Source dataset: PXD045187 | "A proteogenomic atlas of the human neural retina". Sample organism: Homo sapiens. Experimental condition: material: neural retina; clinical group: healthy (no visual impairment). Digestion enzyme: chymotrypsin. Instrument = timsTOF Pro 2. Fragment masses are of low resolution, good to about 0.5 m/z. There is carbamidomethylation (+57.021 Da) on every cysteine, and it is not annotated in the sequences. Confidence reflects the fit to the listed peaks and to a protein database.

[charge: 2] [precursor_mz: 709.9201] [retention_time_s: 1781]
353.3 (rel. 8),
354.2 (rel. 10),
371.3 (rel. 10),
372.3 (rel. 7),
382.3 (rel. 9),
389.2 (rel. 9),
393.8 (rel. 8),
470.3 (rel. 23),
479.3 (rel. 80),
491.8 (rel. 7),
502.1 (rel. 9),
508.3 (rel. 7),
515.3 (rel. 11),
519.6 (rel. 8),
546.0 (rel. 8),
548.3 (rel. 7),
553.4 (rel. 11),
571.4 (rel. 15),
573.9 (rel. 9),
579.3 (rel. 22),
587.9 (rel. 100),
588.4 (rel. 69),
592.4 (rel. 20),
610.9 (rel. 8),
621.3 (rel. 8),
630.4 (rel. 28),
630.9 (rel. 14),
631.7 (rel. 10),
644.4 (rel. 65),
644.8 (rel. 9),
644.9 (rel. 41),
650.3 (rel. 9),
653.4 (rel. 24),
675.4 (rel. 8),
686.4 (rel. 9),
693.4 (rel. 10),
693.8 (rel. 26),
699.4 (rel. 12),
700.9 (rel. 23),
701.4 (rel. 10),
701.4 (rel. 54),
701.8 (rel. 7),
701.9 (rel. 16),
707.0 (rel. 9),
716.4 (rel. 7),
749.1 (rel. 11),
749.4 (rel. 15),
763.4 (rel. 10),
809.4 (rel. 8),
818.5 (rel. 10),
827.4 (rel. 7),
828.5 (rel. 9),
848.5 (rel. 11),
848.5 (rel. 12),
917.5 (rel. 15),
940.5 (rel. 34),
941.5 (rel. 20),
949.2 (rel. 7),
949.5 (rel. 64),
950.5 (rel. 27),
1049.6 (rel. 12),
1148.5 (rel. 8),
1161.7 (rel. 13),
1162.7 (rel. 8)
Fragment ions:
y3 +HLL	382.3
y4 +P	479.3
y5 +L	592.4
y7 +QQ	848.5
y8 +T	949.5
y10 +LV	1161.7
b3 +KEL	371.3
b4 +V	470.3
b5 +T	571.4
b6 +Q	699.4
b7 +Q	827.4
b8 +L	940.5
b10(2+) +PH	587.9
b11(2+) +L	644.4
b3-H2O	353.3
b3-NH3	354.2
b5-H2O	553.4
b7-H2O	809.4
parent-H2O(2+)	700.9
b8+i	941.5
y8+i	950.5
y10+i	1162.7
Likeliest peptide: KELVTQQLPHLL, 99%
Precursor error: -2.6 ppm; Bond coverage: 10 of 11; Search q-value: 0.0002; Protein match: Protein S100-A13 (S100A13, Q99584); Position in protein: 39-50; Protein's organism: Homo sapiens; Order not shown by the fragments: K1-E2